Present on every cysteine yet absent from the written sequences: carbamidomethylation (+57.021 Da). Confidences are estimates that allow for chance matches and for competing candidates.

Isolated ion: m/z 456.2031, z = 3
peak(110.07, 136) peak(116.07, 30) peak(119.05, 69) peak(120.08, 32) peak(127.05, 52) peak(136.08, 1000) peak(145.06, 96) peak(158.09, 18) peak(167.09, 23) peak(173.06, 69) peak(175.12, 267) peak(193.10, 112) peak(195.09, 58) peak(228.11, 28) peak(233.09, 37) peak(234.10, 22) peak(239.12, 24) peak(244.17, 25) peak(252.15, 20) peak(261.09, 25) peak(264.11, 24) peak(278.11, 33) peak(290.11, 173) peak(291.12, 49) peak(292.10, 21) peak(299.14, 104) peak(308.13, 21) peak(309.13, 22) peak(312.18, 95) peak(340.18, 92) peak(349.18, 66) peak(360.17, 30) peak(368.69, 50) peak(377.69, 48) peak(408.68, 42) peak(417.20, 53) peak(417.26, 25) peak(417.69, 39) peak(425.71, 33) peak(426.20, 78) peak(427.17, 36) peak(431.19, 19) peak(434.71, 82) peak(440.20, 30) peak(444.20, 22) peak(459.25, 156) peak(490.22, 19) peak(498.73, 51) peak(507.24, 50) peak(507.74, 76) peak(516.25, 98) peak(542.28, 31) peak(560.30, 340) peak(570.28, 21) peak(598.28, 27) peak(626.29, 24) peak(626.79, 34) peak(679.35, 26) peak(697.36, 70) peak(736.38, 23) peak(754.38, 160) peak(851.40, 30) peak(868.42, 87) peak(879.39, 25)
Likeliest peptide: N(deam)GYYNGHTFHR
Estimated confidence: 0.99
Molecular formula: C61H79N19O18; Calculated mass: 1365.5850 Da; Mass error: +1.8 ppm; Explained intensity: 74%; Organism: Homo sapiens; Observed mass: 1365.587 Da; Stretches of unproven order: none
Identified fragments: 110.07 = immonium H, 120.08 = immonium F, 136.08 = immonium Y, 145.06 = a2, 158.09 = y1-NH3, 167.09 = internal GH-CO, 173.06 = b2, 175.12 = y1, 195.09 = internal GH, 239.12 = internal HT, 278.11 = internal YN, 308.13 = a3, 309.13 = internal NGH, 312.18 = y2, 340.18 = y5-H2O^2+, 349.18 = y5^2+, 368.69 = y6-H2O^2+, 377.69 = y6^2+, 425.71 = y7-H2O^2+, 426.20 = y7-NH3^2+, 434.71 = y7^2+, 459.25 = y3, 507.24 = y8-H2O^2+, 507.74 = y8-NH3^2+, 516.25 = y8^2+, 542.28 = y4-H2O, 560.30 = y4, 626.29 = y10^2+, 626.79 = y10^2+ M+1, 679.35 = y5-H2O, 697.36 = y5, 754.38 = y6, 851.40 = y7-NH3, 868.42 = y7

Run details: Taxonomy: Homo sapiens. Enzyme used for proteolysis: trypsin. Fragmentation: HCD.